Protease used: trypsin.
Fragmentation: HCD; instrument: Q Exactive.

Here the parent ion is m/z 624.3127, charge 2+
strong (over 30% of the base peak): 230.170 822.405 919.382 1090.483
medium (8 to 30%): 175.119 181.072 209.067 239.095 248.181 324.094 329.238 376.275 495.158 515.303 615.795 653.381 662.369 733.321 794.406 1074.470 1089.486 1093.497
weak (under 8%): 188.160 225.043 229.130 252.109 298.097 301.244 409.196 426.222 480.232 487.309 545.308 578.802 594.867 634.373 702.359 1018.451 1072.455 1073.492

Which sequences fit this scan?
[TMT6plex]-VGEFC[Carbamidomethyl]HNR (very high)

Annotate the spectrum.
175.119 -> y1; 230.170 -> intact tag; 301.244 -> a1; 329.238 -> b1; 409.196 -> y3-17; 426.222 -> y3; 480.232 -> b6^2+; 487.309 -> a3; 515.303 -> b3; 615.795 -> precursor-17^2+; 634.373 -> a4; 662.369 -> b4; 733.321 -> y5; 794.406 -> a5; 822.405 -> b5; 919.382 -> y7; 1073.492 -> b7

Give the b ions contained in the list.
b1, b3, b4, b5, b6 and b7.

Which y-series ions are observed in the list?
y1, y3, y5 and y7.